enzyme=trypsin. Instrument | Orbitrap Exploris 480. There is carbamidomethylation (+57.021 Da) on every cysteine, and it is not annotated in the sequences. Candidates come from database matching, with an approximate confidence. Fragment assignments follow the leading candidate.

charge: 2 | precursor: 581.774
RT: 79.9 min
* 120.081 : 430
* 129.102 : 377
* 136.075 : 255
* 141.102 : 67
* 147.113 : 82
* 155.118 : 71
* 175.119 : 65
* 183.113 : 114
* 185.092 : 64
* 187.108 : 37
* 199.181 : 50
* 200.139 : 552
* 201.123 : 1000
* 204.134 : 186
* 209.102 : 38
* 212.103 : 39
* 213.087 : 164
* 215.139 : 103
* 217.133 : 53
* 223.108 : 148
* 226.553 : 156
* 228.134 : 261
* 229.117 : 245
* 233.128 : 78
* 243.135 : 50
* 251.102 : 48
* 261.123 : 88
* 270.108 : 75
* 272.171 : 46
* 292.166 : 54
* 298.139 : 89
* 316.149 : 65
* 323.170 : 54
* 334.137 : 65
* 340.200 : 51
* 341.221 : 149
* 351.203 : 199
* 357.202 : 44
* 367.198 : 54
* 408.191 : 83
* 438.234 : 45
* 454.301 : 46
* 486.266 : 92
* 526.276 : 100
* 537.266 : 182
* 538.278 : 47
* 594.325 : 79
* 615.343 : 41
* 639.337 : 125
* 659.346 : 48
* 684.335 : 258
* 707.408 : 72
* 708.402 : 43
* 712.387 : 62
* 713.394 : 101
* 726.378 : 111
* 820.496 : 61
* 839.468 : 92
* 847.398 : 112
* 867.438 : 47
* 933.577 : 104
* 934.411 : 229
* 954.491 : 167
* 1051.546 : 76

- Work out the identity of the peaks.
  147.113 = y1+, 204.134 = y2+, 351.203 = y3+, 537.266 = y5+, 684.335 = y6+, 847.398 = y7+, 229.117 = b2+, 316.149 = b3+, 129.102 = y1-H2O+, 187.108 = y2-NH3+, 298.139 = b3-H2O+, 201.123 = a2+, 334.137 = int(FGE), 120.081 = immonium F, 136.075 = immonium Y

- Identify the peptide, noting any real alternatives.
  DLSYFGEFGK
Est. probability: 99%

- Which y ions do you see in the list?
  y1, y2, y3, y5, y6 and y7.

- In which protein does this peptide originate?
  Redox-sensing transcriptional repressor Rex (rex, H9UBS4), residues 48 to 57.

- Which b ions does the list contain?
  b2 and b3.

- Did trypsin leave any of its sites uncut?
  None.